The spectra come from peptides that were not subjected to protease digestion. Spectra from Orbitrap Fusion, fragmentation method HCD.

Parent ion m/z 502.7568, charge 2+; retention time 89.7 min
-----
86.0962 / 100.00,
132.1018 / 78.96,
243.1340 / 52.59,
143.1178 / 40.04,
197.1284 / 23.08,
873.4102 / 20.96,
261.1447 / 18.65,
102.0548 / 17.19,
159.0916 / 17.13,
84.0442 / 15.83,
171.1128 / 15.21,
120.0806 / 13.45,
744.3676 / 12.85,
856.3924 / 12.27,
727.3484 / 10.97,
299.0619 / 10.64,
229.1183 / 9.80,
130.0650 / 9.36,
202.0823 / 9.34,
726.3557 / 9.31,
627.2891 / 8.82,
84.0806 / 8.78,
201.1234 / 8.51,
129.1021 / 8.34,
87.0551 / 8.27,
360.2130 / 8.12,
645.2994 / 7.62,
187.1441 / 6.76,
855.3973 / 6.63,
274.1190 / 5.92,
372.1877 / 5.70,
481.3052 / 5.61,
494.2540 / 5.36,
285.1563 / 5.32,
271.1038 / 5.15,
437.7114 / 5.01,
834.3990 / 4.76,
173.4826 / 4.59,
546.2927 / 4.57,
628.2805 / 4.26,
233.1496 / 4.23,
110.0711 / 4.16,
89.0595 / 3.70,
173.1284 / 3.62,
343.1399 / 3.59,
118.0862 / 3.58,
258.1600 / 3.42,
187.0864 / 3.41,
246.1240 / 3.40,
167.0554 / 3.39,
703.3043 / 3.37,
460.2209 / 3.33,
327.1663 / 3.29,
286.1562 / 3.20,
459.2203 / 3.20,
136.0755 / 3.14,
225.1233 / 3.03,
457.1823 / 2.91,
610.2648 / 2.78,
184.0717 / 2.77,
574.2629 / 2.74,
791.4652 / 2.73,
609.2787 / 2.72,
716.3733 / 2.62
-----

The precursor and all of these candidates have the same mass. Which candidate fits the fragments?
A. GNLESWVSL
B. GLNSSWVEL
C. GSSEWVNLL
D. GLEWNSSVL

Result: B, GLNSSWVEL.

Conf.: secure, 99%
Peak labels:
- 84.04: immonium E-H2O
- 86.10: immonium L/I
- 87.06: immonium N
- 102.05: immonium E
- 132.10: y1
- 143.12: a2
- 159.09: immonium W
- 171.11: b2
- 184.07: int. NS-H2O
- 201.12: int. VE-CO
- 202.08: int. NS
- 229.12: int. VE
- 243.13: y2-H2O
- 246.12: int. SW-CO
- 258.16: int. WV-CO
- 261.14: y2
- 274.12: int. SW
- 285.16: b3
- 286.16: int. WV
- 360.21: y3
- 372.19: b4
- 459.22: b5
- 460.22: int. SSWV
- 546.29: y4
- 627.29: b6-H2O
- 645.30: b6
- 716.37: a7
- 726.36: b7-H2O
- 744.37: b7
- 834.40: y7
- 855.40: b8-H2O
- 873.41: b8